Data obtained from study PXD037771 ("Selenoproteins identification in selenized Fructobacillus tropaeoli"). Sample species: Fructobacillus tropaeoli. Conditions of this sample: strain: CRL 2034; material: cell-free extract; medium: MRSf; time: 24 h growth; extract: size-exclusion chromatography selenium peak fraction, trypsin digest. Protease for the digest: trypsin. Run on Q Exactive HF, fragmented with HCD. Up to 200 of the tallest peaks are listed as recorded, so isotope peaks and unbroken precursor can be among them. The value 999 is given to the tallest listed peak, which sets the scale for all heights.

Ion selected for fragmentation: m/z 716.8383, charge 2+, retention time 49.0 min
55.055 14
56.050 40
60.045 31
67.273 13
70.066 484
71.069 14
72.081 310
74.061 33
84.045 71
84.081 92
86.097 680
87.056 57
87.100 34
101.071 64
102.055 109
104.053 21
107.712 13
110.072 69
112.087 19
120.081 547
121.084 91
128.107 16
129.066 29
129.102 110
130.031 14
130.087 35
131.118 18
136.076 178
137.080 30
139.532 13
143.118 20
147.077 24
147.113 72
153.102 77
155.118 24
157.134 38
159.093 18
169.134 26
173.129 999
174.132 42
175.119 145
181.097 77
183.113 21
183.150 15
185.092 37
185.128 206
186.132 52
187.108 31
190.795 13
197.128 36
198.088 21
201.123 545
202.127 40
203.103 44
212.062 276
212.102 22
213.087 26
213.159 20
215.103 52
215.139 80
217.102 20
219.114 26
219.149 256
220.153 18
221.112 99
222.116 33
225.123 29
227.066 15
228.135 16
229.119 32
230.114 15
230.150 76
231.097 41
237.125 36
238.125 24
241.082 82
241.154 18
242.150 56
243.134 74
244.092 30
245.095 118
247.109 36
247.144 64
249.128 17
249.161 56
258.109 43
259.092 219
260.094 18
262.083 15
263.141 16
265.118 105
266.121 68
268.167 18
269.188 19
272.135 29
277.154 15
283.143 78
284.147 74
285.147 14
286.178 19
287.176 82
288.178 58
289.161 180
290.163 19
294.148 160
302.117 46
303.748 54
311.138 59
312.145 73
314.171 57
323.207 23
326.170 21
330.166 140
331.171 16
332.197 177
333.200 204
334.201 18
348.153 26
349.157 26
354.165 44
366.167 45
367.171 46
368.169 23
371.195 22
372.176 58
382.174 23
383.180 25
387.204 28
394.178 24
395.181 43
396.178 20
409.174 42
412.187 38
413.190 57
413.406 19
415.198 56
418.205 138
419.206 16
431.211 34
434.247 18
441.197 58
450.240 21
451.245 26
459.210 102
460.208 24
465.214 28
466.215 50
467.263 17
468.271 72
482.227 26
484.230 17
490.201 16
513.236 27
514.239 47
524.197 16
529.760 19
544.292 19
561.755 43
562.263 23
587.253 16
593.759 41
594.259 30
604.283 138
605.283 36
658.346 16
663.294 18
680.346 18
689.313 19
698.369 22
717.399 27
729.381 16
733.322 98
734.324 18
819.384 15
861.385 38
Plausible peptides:
1. SLEELQEWENR, 99%
Elemental formula: C61H93N17O23
Calculated monoisotopic mass: 1431.6630 Da
Mass error: -0.7 ppm
Matched intensity: 35%
Protein match: DNA ligase (ligA, A0ABM9MZ02)
Location: 99-109
Protein's organism: Fructobacillus tropaeoli
Measured neutral mass: 1431.662 Da
Specificity: one end was not made by the enzyme
Ions assigned:
mz,ion
60.045,a_1
84.045,immonium E-H2O
86.097,immonium L/I
87.056,immonium N
87.100,immonium L/I M+1
101.071,immonium Q
102.055,immonium E
112.087,immonium R-NH3
159.093,immonium W
173.129,a_2
174.132,a_2 M+1
175.119,y_1
183.113,b_2-H2O
201.123,b_2
202.127,b_2 M+1
272.135,y_2-NH3
289.161,y_2
290.163,y_2 M+1
330.166,b_3
331.171,b_3 M+1
354.165,int LEE-H2O
367.171,y_5++
371.195,int ELQ
372.176,int LEE
418.205,y_3
419.206,y_3 M+1
431.211,a_4
441.197,b_4-H2O
459.210,b_4
587.253,y_4-NH3
604.283,y_4
605.283,y_4 M+1
733.322,y_5
734.324,y_5 M+1
861.385,y_6